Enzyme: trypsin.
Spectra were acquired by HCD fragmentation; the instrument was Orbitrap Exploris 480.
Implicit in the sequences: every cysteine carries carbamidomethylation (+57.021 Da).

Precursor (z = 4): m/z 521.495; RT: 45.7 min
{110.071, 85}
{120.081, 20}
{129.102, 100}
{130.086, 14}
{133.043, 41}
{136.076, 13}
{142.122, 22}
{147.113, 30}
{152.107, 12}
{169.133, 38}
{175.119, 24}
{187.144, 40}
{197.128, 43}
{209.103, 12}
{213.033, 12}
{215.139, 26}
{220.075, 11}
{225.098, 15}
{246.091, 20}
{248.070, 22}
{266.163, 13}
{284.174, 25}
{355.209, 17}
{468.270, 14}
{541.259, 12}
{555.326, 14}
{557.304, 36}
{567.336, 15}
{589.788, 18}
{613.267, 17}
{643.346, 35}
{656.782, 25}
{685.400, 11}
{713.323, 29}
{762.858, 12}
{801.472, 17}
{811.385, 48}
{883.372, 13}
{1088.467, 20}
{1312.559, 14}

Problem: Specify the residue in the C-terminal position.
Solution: K = lysine.

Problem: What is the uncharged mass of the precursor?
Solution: 2081.951 Da, from (m/z − 1.00728) × 4.

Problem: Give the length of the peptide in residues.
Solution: 18 amino acid residues.

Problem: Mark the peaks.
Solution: 129.10 is y1-18, 110.07 is imm(H), 811.39 is y14^2+, 197.13 is b2-18, 133.04 is imm(C(cam)), 187.14 is a2, 147.11 is y1, 713.32 is y12^2+, 215.14 is b2, 284.17 is y2, 656.78 is y11^2+, 248.07 is int(SC), 1088.47 is y9, 613.27 is y10^2+, 355.21 is y3, 225.10 is int(SH), 1312.56 is y11, 130.09 is y1-17, 555.33 is y5, 266.16 is y2-18, 762.86 is y13^2+, 209.10 is int(AH), 541.26 is y14^3+, 220.08 is int(SC-28)

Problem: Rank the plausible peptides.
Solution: LTSCPVISHCEDESLAHK
Confidence in the match: confident, 99%
Also possible: -